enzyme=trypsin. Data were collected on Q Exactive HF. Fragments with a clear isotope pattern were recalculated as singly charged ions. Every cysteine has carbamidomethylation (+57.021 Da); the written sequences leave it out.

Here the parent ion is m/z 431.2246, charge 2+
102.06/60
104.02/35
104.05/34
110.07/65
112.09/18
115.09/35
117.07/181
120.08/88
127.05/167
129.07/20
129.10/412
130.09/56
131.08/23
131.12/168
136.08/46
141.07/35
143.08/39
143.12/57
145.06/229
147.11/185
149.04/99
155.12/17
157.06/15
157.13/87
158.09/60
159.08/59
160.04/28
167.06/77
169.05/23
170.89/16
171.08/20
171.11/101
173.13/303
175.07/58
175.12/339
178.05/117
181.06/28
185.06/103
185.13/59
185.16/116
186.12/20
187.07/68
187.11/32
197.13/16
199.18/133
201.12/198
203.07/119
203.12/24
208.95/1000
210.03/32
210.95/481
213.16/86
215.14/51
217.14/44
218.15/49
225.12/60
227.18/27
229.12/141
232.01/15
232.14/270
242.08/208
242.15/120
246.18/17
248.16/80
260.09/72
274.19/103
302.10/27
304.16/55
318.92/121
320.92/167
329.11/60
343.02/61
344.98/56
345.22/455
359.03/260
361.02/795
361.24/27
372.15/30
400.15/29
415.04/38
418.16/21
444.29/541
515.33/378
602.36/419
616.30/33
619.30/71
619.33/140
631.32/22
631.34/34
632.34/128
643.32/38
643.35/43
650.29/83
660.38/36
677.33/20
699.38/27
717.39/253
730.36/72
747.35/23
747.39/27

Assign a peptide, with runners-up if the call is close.
- GSDSAVLGR [very strong, 99%]

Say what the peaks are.
ion	m/z
imm. R-NH3	112.09
a2	117.07
b2-H2O	127.05
b2	145.06
y1-NH3	158.09
y1	175.12
y2	232.14
b3-H2O	242.08
b3	260.09
b4-H2O	329.11
y3	345.22
b5-H2O	400.15
b5	418.16
y4	444.29
y5	515.33
y6	602.36
y7-H2O	699.38
y7	717.39